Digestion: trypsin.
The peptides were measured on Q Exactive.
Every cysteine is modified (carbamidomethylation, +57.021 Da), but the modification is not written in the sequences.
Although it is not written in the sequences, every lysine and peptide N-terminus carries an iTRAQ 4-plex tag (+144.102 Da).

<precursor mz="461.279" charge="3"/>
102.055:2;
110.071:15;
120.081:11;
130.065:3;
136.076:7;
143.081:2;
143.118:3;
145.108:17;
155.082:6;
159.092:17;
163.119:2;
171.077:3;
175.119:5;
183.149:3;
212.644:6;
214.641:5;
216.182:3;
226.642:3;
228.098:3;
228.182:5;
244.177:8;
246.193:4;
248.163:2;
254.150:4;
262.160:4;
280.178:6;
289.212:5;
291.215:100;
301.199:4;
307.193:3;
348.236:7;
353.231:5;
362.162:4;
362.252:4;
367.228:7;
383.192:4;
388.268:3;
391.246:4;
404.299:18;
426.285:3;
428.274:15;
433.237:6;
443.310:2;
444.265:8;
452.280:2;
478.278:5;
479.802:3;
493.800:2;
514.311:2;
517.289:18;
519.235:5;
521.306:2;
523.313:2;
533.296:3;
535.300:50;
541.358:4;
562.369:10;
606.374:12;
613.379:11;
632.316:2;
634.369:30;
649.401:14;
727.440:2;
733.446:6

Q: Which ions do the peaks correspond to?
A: 291.215 y1, 404.299 y2, 562.369 y4, 649.401 y5, 244.177 b1, 391.246 b2, 478.278 b3, 535.300 b4, 634.369 b5, 443.310 y3-H2O, 444.265 y8-NH3++, 517.289 b4-H2O, 216.182 a1, 606.374 a5, 120.081 imm. F, 145.108 cleaved tag

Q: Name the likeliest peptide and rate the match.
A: VFSGVVSTGLK
Confidence: high, 99%

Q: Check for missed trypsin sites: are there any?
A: None present.

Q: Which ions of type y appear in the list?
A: y1, y2, y4 and y5.

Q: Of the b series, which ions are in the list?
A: b1, b2, b3, b4 and b5.

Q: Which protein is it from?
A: Elongation factor 2 (Eef2, P58252), residues 416 to 426.